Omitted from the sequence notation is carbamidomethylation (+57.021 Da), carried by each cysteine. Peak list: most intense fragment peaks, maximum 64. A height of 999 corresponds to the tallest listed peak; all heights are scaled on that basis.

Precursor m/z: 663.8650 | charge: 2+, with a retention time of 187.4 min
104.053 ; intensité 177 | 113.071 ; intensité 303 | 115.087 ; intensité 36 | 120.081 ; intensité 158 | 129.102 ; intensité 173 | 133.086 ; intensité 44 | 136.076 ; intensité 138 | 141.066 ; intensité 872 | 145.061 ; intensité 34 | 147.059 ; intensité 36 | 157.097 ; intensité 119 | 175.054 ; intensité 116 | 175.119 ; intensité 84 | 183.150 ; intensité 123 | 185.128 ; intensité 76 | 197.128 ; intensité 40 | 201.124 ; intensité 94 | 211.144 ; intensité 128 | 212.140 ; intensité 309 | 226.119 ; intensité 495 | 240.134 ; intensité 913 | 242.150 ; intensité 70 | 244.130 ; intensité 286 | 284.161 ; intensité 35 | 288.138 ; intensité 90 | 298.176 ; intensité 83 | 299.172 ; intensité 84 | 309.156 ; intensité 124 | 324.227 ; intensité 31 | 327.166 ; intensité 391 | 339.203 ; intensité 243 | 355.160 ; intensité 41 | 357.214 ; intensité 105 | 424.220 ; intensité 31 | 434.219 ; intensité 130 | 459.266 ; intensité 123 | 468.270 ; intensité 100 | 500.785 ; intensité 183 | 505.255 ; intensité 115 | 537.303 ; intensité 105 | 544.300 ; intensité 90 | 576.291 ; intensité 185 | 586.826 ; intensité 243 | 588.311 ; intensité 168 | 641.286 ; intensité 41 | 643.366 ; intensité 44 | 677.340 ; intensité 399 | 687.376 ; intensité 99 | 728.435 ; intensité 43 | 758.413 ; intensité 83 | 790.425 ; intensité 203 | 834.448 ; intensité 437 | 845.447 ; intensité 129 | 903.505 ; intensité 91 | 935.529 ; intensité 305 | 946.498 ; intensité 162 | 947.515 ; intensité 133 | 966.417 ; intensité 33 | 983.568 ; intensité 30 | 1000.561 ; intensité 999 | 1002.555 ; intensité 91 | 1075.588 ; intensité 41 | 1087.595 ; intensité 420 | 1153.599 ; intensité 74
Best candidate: (carb)-PVSPLLTAAGMAR (prob. 99%)
Species: Homo sapiens; Order taken from the database: G10-A12
Matched peaks:
104.053 ; intensité 177 = Imm-M | 113.071 ; intensité 303 = a1 | 115.087 ; intensité 36 = none | 120.081 ; intensité 158 = none | 129.102 ; intensité 173 = none | 133.086 ; intensité 44 = none | 136.076 ; intensité 138 = none | 141.066 ; intensité 872 = b1 | 145.061 ; intensité 34 = none | 147.059 ; intensité 36 = none | 157.097 ; intensité 119 = none | 175.054 ; intensité 116 = none | 175.119 ; intensité 84 = y1 | 183.150 ; intensité 123 = int(PL-CO) | 185.128 ; intensité 76 = none | 197.128 ; intensité 40 = none | 201.124 ; intensité 94 = none | 211.144 ; intensité 128 = int(PL) | 212.140 ; intensité 309 = a2 | 226.119 ; intensité 495 = int(TAA-H2O) | 240.134 ; intensité 913 = b2 | 242.150 ; intensité 70 = none | 244.130 ; intensité 286 = int(TAA) | 284.161 ; intensité 35 = int(VSP) | 288.138 ; intensité 90 = none | 298.176 ; intensité 83 = int(SPL) | 299.172 ; intensité 84 = a3 | 309.156 ; intensité 124 = b3-H2O | 324.227 ; intensité 31 = int(PLL) | 327.166 ; intensité 391 = b3 | 339.203 ; intensité 243 = none | 355.160 ; intensité 41 = none | 357.214 ; intensité 105 = int(LTAA) | 424.220 ; intensité 31 = b4 | 434.219 ; intensité 130 = y4 | 459.266 ; intensité 123 = none | 468.270 ; intensité 100 = none | 500.785 ; intensité 183 = y10^2 | 505.255 ; intensité 115 = y5 | 537.303 ; intensité 105 = b5 | 544.300 ; intensité 90 = y11^2 | 576.291 ; intensité 185 = y6 | 586.826 ; intensité 243 = none | 588.311 ; intensité 168 = none | 641.286 ; intensité 41 = none | 643.366 ; intensité 44 = none | 677.340 ; intensité 399 = y7 | 687.376 ; intensité 99 = none | 728.435 ; intensité 43 = none | 758.413 ; intensité 83 = none | 790.425 ; intensité 203 = y8 | 834.448 ; intensité 437 = none | 845.447 ; intensité 129 = none | 903.505 ; intensité 91 = y9 | 935.529 ; intensité 305 = none | 946.498 ; intensité 162 = none | 947.515 ; intensité 133 = none | 966.417 ; intensité 33 = none | 983.568 ; intensité 30 = none | 1000.561 ; intensité 999 = y10 | 1002.555 ; intensité 91 = none | 1075.588 ; intensité 41 = none | 1087.595 ; intensité 420 = y11 | 1153.599 ; intensité 74 = none

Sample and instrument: Biological source: Homo sapiens. The proteins had been digested by trypsin. Spectra were acquired by HCD fragmentation.